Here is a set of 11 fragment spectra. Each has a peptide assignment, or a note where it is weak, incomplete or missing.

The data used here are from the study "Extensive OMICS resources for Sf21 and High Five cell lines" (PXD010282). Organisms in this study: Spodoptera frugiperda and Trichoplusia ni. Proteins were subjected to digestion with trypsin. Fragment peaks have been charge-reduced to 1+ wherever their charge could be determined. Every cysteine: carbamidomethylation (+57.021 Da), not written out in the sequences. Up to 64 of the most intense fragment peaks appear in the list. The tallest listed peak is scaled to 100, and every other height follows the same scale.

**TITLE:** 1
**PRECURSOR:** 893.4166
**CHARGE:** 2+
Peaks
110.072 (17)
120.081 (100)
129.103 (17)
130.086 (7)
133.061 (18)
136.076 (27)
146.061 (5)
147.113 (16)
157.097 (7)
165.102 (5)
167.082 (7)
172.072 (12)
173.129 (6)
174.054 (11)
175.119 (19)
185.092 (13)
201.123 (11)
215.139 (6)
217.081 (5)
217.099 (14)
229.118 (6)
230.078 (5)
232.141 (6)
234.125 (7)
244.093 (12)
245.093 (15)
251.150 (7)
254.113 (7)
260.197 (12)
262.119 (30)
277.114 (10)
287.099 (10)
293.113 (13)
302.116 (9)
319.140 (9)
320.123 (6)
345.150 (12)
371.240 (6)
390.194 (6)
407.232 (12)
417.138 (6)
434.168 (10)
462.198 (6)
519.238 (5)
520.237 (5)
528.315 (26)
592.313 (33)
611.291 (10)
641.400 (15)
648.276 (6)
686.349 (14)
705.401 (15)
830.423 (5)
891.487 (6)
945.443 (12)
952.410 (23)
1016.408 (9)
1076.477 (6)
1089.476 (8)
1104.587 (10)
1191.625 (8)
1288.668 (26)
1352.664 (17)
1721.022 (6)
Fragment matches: Imm-F at 120.081; y1-H2O at 129.103; y1-NH3 at 130.086; y1 at 147.113; a2 at 234.125; b2-NH3 at 245.093; y2 at 260.197; b2 at 262.119; internal NGD at 287.099; b3-NH3 at 302.116; b3 at 319.140; y3 at 407.232; b4-NH3 at 417.138; b4 at 434.168; internal PSSW[Trp->Kynurenin] at 462.198; y5-CH4SO at 528.315; y5 at 592.313; y6-CH4SO at 641.400; internal PSSW[Trp->Kynurenin]W at 648.276; y6 at 705.401; y9-CH4SO at 1104.587; y10-CH4SO at 1191.625; y11-CH4SO at 1288.668; y11 at 1352.664
Call: FNGDPSSW[Trp->Kynurenin]WIGQM[Oxidation]LK
Confidence in the match: 75%
Other possibilities: FNGDPSSWW[Trp->Kynurenin]IGQM[Oxidation]LK (5%)
Localization is not certain.
Measured neutral mass: 1784.819 Da

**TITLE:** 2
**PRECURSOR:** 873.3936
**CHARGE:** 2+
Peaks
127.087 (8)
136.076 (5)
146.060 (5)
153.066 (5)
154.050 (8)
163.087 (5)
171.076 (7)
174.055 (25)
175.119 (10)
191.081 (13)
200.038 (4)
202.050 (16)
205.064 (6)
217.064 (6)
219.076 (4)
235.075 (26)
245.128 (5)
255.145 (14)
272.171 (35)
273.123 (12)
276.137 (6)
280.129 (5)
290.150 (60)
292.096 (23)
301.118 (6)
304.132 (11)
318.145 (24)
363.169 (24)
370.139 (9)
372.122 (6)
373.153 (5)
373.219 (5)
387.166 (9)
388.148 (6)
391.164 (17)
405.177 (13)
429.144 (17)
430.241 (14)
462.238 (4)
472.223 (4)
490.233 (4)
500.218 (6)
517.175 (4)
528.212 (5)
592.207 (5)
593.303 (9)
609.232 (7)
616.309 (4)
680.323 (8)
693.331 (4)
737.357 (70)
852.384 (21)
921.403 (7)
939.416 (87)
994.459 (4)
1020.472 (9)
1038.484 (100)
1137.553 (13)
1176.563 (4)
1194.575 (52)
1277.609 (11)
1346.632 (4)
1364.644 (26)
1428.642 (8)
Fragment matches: Imm-Y at 136.076; y1 at 175.119; a1 at 191.081; internal M[Oxidation]G at 205.064; internal SM[Oxidation]-H2O at 217.064; internal SM[Oxidation] at 235.075; y2-NH3 at 255.145; y2 at 272.171; a2 at 290.150; internal SM[Oxidation]G at 292.096; internal M[Oxidation]GV at 304.132; b2 at 318.145; y3 at 373.219; b3-H2O at 387.166; internal VSM[Oxidation]G at 391.164; b3 at 405.177; y4 at 430.241; y5 at 593.303; b5 at 609.232; y7 at 737.357; y8 at 852.384; y9-H2O at 921.403; y9 at 939.416; y10-H2O at 1020.472; y10 at 1038.484; y11 at 1137.553; y12-H2O at 1176.563; y12 at 1194.575; y13-CH4SO at 1277.609; y14-CH4SO at 1364.644; y14 at 1428.642
Call: W[Dioxidation]VSM[Oxidation]GVVSDGSYGTPR
Confidence in the match: 90%
Other possibilities: none in contention
Precursor mass error: -0.0 ppm
Bonds covered: 13 of 15
Measured neutral mass: 1744.773 Da

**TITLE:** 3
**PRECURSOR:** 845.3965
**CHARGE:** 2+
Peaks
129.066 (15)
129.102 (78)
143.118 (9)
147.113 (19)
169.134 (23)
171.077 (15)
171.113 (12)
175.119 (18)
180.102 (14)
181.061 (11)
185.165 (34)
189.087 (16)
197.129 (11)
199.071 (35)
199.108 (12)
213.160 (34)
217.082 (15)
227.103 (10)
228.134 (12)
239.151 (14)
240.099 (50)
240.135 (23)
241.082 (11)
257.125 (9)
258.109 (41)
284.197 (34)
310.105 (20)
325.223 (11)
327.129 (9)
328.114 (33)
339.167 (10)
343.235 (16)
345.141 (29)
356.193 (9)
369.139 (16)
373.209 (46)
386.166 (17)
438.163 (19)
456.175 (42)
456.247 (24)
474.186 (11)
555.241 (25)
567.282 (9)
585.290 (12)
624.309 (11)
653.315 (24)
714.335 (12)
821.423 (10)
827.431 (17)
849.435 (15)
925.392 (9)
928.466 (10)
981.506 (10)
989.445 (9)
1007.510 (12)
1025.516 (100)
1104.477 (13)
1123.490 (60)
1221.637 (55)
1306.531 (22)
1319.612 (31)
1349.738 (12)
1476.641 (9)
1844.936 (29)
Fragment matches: y1-H2O at 129.102; y1 at 147.113; a2 at 185.165; b2 at 213.160; b3 at 284.197; y3-H2O at 325.223; y3 at 343.235; y9 at 989.445; y10 at 1104.477; y12 at 1306.531; y14 at 1476.641
Call: VIAVDSDGSDEEEPVK with an M+1 precursor
Confidence in the match: 90%
Other possibilities: none in contention
Bonds covered: 7 of 15
Measured neutral mass: 1688.778 Da (M+1 peak)

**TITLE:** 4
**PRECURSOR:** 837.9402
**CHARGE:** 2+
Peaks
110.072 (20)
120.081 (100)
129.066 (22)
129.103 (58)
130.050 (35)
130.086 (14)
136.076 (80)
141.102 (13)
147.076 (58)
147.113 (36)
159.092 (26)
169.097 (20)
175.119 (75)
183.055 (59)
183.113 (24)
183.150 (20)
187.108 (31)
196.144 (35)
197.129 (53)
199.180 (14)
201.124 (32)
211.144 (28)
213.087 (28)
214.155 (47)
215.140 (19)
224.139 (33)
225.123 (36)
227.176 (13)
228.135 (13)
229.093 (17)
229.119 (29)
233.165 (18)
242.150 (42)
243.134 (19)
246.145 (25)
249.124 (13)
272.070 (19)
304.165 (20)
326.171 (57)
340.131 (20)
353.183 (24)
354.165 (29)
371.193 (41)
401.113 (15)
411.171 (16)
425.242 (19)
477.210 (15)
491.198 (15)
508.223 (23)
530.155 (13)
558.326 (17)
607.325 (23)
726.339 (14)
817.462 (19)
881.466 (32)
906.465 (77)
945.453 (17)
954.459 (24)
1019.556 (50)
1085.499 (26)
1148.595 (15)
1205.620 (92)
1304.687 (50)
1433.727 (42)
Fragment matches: Imm-W at 159.092; y1 at 175.119; a2 at 214.155; b2-H2O at 224.139; b2-NH3 at 225.123; b2 at 242.150; y2 at 304.165; b3-H2O at 353.183; b3-NH3 at 354.165; b3 at 371.193; y3-NH3 at 477.210; y4 at 607.325; y7 at 906.465; y8 at 1019.556; y9 at 1148.595; y10 at 1205.620; y11 at 1304.687; y12 at 1433.727
Call: QLEVGELGLEIW[Trp->Kynurenin]ER
Confidence in the match: 90%
Other possibilities: none in contention
Precursor mass error: +2.0 ppm
Bonds covered: 9 of 13
Measured neutral mass: 1673.866 Da

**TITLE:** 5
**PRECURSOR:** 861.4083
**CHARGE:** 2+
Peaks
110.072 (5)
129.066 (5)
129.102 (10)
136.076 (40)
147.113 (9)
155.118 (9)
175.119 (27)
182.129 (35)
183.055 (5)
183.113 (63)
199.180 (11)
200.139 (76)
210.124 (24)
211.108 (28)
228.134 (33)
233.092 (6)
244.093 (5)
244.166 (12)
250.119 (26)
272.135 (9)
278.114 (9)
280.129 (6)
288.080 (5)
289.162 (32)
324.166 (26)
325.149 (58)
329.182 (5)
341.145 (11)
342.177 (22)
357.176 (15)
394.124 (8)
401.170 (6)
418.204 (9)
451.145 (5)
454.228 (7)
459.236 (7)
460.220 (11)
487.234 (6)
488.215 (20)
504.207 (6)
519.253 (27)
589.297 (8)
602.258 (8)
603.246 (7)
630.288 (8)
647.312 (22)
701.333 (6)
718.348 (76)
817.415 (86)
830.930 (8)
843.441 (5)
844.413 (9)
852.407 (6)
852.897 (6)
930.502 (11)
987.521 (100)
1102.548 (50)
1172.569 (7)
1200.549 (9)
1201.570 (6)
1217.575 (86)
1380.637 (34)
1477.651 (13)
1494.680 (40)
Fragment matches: Imm-Y at 136.076; y1 at 175.119; a2 at 200.139; b2-H2O at 210.124; b2-NH3 at 211.108; b2 at 228.134; internal EN at 244.093; internal NY-CO at 250.119; y2-NH3 at 272.135; internal NY at 278.114; internal N[Deamidated]DG at 288.080; y2 at 289.162; b3-H2O at 324.166; b3-NH3 at 325.149; b3 at 342.177; internal YN[Deamidated]D at 394.124; internal N[Deamidated]DGI at 401.170; y3 at 418.204; internal YN[Deamidated]DG at 451.145; b4-H2O at 487.234; b4-NH3 at 488.215; y4 at 519.253; b5-H2O at 602.258; b5-NH3 at 603.246; y5-NH3 at 630.288; y5 at 647.312; y6 at 718.348; y7 at 817.415; precursor-H2O²⁺ at 852.407; precursor-NH3²⁺ at 852.897; y8 at 930.502; y9 at 987.521; y10 at 1102.548; y11-NH3 at 1200.549; y11 at 1217.575; y12 at 1380.637; y13-NH3 at 1477.651; y13 at 1494.680
Call: QVNYN[Deamidated]DGIVAQTENR
Confidence in the match: 99%
Other possibilities: none in contention
Precursor mass error: +0.2 ppm
Bonds covered: 13 of 14
Measured neutral mass: 1720.802 Da

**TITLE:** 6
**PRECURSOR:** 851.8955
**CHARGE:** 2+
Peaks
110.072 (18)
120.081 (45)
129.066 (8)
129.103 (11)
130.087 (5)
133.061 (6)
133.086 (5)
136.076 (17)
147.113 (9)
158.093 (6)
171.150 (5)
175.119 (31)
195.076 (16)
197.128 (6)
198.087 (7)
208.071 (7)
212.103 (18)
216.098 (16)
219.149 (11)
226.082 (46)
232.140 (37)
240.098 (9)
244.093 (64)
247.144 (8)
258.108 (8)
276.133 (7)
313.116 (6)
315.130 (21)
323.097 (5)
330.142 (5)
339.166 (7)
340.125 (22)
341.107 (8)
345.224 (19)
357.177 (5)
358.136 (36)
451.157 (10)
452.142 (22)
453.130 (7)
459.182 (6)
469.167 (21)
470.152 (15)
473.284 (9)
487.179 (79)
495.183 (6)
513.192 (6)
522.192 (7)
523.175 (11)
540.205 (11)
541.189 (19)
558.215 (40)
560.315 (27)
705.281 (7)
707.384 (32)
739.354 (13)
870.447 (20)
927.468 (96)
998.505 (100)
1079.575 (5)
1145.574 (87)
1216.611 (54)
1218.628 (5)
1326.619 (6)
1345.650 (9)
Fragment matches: Imm-F at 120.081; internal AG at 129.066; Imm-Y at 136.076; y1-NH3 at 158.093; y1 at 175.119; a2 at 216.098; b2-H2O at 226.082; y2 at 232.140; b2 at 244.093; internal FAG at 276.133; internal NEA at 315.130; a3 at 330.142; b3-H2O at 340.125; b3-NH3 at 341.107; y3 at 345.224; b3 at 358.136; a4 at 459.182; b4-H2O at 469.167; b4-NH3 at 470.152; y4 at 473.284; b4 at 487.179; b5-H2O at 540.205; b5-NH3 at 541.189; b5 at 558.215; y5 at 560.315; b6 at 705.281; y6 at 707.384; y7 at 870.447; y8 at 927.468; y9 at 998.505; y10 at 1145.574; y11 at 1216.611; y12 at 1345.650
Call: [Formyl]-SQNEAFAGYFSQIGR
Confidence in the match: 75%
Other possibilities: S[Formyl]QNEAFAGYFSQIGR (10%)
Localization is not certain.
Measured neutral mass: 1701.776 Da

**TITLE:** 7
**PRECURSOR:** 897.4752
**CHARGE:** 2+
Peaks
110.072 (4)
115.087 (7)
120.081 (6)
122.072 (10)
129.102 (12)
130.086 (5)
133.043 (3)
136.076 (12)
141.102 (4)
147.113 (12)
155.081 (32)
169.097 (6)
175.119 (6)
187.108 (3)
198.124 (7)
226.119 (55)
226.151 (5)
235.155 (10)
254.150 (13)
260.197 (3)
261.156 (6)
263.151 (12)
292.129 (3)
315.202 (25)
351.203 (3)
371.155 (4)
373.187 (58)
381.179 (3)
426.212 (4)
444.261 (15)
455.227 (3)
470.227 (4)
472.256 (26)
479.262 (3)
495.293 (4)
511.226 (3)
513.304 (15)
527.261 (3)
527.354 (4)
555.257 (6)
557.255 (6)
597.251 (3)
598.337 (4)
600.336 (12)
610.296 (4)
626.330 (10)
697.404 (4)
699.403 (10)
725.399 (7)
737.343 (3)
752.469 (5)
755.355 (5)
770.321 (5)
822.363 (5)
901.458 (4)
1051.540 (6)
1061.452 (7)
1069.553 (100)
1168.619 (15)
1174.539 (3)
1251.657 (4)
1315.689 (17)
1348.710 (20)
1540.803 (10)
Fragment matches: Imm-F at 120.081; y1-H2O at 129.102; y1-NH3 at 130.086; internal PA-CO at 141.102; y1 at 147.113; b2 at 155.081; internal PA at 169.097; internal VS at 187.108; internal PQ-CO at 198.124; internal PQ at 226.119; b3 at 254.150; y3 at 315.202; b4 at 351.203; internal PASD at 371.155; internal PQF at 373.187; internal PASDV at 470.227; internal VPQF at 472.256; b5 at 479.262; y5-H2O at 495.293; y5 at 513.304; internal PASDVS at 557.255; a6 at 598.337; y6 at 600.336; b6 at 626.330; a7 at 697.404; y7 at 699.403; b7 at 725.399; y9 at 901.458; y11-H2O at 1051.540; y11 at 1069.553; y12 at 1168.619; y13 at 1315.689; y15 at 1540.803
Call: PGVPQFVPASDVSPTPAK
Confidence in the match: 99%
Other possibilities: none in contention
Precursor mass error: -0.1 ppm
Bonds covered: 12 of 17
Measured neutral mass: 1792.936 Da

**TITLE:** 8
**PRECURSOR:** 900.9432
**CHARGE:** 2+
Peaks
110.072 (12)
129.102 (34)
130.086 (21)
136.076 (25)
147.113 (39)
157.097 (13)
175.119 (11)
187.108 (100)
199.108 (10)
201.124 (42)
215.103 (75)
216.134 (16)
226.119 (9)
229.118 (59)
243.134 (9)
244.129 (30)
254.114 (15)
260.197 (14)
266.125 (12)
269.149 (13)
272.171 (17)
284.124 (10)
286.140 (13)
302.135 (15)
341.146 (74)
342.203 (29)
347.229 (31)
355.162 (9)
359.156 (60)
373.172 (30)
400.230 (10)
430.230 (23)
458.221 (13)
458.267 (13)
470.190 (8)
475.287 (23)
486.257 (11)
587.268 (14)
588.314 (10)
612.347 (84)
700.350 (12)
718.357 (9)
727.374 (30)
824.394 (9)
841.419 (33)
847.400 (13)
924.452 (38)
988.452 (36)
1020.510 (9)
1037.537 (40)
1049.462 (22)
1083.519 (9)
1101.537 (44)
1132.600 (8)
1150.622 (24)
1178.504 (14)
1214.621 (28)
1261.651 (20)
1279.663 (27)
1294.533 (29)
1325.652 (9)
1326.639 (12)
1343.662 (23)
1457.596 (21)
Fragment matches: Imm-H at 110.072; y1-H2O at 129.102; y1-NH3 at 130.086; y1 at 147.113; internal GV at 157.097; a2 at 187.108; internal SL at 201.124; b2 at 215.103; internal VSG-H2O at 226.119; internal VE at 229.118; internal EL at 243.134; internal VSG at 244.129; y2 at 260.197; internal HQ at 266.125; b3-H2O at 284.124; internal GVE at 286.140; b3 at 302.135; b4-H2O at 341.146; internal VEL at 342.203; y3 at 347.229; b4 at 359.156; internal SGVE at 373.172; a5 at 430.230; b5 at 458.221; y4 at 475.287; b6 at 587.268; y5 at 612.347; b7 at 700.350; y6 at 727.374; y7-NH3 at 824.394; y7 at 841.419; y8-CH4SO at 924.452; y8 at 988.452; y9-CH4SO at 1037.537; y9-H2O at 1083.519; y9 at 1101.537; y10-CH4SO at 1150.622; y10 at 1214.621; y11-CH4SO at 1279.663; y11-H2O at 1325.652; y11-NH3 at 1326.639; y11 at 1343.662
Call: DVSGVELLM[Oxidation]NN[Deamidated]HQSLK
Confidence in the match: 98%
Other possibilities: none in contention
Precursor mass error: -0.3 ppm
Bonds covered: 14 of 15
Measured neutral mass: 1799.872 Da

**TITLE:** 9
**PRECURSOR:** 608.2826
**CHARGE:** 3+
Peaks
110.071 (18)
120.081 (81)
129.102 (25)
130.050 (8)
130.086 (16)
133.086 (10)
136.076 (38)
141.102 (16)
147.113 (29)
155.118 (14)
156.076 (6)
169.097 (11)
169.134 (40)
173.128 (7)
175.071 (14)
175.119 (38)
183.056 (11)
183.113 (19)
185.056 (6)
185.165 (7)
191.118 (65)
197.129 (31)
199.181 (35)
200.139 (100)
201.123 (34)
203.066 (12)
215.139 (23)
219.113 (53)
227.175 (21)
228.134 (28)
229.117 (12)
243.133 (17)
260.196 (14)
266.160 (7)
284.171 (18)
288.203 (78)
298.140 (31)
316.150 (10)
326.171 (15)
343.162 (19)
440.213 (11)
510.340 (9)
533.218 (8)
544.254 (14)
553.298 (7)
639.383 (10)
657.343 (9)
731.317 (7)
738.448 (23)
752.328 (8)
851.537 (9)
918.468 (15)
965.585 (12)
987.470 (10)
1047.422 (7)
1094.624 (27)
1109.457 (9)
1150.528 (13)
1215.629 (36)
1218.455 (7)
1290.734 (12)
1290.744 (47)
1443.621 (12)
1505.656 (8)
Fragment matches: Imm-F at 120.081; y1 at 175.119; a2 at 191.118; b2 at 219.113; y2 at 288.203; b7 at 752.328; y13 at 1505.656
Call: AFVPAIDSFGFETDLR, carrying a calcium ion in place of two protons (+37.947 Da) at an undetermined site
Confidence in the match: 40%
Other possibilities: none in contention
Measured neutral mass: 1821.826 Da

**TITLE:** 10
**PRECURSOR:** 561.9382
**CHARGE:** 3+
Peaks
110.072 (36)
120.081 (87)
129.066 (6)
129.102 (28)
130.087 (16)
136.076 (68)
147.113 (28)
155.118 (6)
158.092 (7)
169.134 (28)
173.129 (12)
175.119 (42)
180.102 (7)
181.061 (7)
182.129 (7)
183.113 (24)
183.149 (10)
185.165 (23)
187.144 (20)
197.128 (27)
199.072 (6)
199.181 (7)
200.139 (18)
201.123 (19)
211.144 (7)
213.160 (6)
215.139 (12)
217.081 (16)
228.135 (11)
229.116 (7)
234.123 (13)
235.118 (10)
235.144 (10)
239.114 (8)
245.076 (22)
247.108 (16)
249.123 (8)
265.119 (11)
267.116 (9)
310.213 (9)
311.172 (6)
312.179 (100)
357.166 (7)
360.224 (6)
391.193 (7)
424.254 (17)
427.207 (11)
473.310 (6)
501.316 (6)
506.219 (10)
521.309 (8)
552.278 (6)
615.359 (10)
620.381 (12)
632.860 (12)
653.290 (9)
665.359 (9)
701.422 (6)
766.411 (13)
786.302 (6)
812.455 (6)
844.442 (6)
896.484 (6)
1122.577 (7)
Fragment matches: Imm-H at 110.072; y1-NH3 at 158.092; y1 at 175.119; a2 at 200.139; b2 at 228.135; internal LPV at 310.213; b3-H2O at 311.172; y2 at 312.179; b4-H2O at 424.254; y3 at 427.207; b5-H2O at 521.309; b6-H2O at 620.381; y6 at 786.302
Call: QVTLPVLM[Oxidation]EDDN[Deamidated]HR
Confidence in the match: 75%
Other possibilities: none in contention
Measured neutral mass: 1682.793 Da

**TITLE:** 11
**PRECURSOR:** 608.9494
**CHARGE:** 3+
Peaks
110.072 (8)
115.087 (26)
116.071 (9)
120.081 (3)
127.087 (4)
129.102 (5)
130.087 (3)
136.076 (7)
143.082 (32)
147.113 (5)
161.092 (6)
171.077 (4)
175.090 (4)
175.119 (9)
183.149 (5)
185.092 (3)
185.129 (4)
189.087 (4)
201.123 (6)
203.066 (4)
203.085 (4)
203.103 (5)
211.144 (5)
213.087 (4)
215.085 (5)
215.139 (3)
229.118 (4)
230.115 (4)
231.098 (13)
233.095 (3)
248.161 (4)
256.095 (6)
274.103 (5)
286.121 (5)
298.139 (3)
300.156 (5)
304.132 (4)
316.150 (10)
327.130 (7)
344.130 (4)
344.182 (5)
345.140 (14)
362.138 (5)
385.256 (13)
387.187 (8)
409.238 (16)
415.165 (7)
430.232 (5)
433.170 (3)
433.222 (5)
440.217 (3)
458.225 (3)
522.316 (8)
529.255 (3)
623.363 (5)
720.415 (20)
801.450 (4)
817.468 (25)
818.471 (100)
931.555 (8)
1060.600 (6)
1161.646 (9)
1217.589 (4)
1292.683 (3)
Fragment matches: Imm-H at 110.072; y2-NH3²⁺ at 116.071; y1-H2O at 129.102; y1-NH3 at 130.087; Imm-Y at 136.076; y1 at 147.113; a2 at 161.092; b2-H2O at 171.077; b2 at 189.087; y2 at 248.161
Call: STEDVYN[Deamidated]HM[Oxidation]LQELTK
Confidence in the match: 25%
Other possibilities: none in contention
Measured neutral mass: 1823.826 Da